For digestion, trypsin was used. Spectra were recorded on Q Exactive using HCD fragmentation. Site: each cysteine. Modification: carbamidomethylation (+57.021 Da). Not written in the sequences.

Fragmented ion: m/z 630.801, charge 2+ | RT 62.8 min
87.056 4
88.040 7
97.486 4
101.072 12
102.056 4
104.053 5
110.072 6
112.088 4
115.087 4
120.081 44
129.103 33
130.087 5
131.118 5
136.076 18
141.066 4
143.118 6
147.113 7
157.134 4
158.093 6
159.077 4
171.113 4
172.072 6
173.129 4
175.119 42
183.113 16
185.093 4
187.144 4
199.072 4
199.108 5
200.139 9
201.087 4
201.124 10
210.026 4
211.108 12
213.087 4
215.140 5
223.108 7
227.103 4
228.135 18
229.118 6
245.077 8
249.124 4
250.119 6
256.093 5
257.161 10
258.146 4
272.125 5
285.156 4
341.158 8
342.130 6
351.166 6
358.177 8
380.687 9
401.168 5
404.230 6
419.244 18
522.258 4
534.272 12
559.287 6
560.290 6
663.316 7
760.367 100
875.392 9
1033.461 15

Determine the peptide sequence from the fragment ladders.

The neutral mass of the precursor (m/z 630.801, 2+) is 1259.587 Da.

y ions in order from the C-terminus, measured from water plus a proton (19.018):
y1 175.119: +156.101 = R
y3 419.244: +244.125 = possibly F + P, or L/I + M
y4 534.272: +115.028 = D
y5 663.316: +129.044 = E
y6 760.367: +97.051 = P
y7 875.392: +115.025 = D
y9 1033.461: +158.069 = possibly A + S, or G + T
Last y ion to whole peptide (MH+): 227.13 = possibly A + R, or L/I + N, or Q + V

Take a proton (1.007) as the start and read the b series from the N-terminus:
b2 228.135: +227.128 = possibly A + R, or L/I + N, or Q + V
b3 285.156: +57.021 = G

Across the two ladders, b 285.156 to the complement of y 875.392: 101.05 = T

Partial sequence: [227.128]GTDPED[244.125]R.

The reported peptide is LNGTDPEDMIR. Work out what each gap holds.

227.128 Da is LN, whose residues add up to 227.127.
244.125 Da is MI, whose residues add up to 244.125.
Its calculated mass is 1259.582 Da, and the precursor gives 1259.587.

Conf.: 99%
Ions assigned: 175.119 y1 +R, 419.244 y3 +MI, 534.272 y4 +D, 663.316 y5 +E, 760.367 y6 +P, 380.687 y6++, 875.392 y7 +D, 1033.461 y9 +GT, 228.135 b2 +LN, 285.156 b3 +G, 158.093 y1-NH3, 211.108 b2-NH3, 200.139 a2, 257.161 a3, 141.066 GT-H2O internal, 159.077 GT internal, 172.072 NG internal, 185.093 DP-CO internal, 199.108 PE-CO internal, 213.087 DP internal, 227.103 PE internal, 245.077 ED internal, 342.130 DPE internal, 87.056 immonium N, 88.040 immonium D, 102.056 immonium E, 104.053 immonium M, 112.088 immonium R-NH3